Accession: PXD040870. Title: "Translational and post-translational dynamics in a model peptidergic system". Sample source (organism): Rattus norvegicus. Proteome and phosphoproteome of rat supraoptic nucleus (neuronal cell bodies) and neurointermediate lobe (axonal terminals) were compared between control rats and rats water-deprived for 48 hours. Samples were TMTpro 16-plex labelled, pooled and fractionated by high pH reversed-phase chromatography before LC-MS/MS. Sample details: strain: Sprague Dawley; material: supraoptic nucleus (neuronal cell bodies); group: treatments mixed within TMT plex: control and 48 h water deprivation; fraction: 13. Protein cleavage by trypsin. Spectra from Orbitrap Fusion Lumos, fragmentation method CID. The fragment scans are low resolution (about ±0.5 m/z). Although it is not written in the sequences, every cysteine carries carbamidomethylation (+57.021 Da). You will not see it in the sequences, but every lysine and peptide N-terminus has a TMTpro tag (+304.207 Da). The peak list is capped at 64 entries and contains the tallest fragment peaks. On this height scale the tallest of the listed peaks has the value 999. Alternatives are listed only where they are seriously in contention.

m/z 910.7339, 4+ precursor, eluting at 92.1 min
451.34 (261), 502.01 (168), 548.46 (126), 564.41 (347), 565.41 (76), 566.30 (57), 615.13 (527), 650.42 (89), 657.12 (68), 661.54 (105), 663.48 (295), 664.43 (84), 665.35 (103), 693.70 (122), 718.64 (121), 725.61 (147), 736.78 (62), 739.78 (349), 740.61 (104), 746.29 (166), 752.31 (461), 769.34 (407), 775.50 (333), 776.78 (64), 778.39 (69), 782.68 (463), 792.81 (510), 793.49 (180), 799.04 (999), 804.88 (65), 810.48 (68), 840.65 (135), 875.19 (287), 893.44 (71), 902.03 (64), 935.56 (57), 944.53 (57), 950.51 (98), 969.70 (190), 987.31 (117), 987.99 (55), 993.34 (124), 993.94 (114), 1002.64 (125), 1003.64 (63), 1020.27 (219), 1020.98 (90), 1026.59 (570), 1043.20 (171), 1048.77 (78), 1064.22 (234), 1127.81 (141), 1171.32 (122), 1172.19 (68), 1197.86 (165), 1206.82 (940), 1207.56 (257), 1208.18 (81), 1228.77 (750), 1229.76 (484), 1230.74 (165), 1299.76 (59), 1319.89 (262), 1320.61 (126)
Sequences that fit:
1. GKADDPEGATEEETGGTSAPEPLEVIK (very strong)
Mods: only the fixed ones
Molecular formula: C138[13C]21H258N32[15N]6O57
Intensity explained: 45%
Backbone bonds with an ion: 14 of 26
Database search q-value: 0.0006
Protein's organism: Rattus norvegicus
Residues whose order the peaks leave open: G1-D5, P6-E7, G8-A9, T10-E11, G16-T17, P20-E21, P22-E24
Fragment annotation: 451.34 y1, 502.01 y6(2+), 548.46 b5(2+), 564.41 y2, 565.41 y2 iso1, 615.13 y8(2+), 650.42 y9(2+), 661.54 b7(2+), 663.48 y3, 664.43 y3 iso1, 725.61 b9(2+), 775.50 y4-17, 840.65 b11(2+), 969.70 b13(2+), 1002.64 y6, 1003.64 y6 iso1, 1020.27 b14(2+), 1048.77 b15(2+), 1127.81 b17(2+), 1171.32 b18(2+), 1206.82 b19(2+), 1228.77 y8, 1229.76 y8 iso1, 1299.76 y9, 1319.89 b21(2+)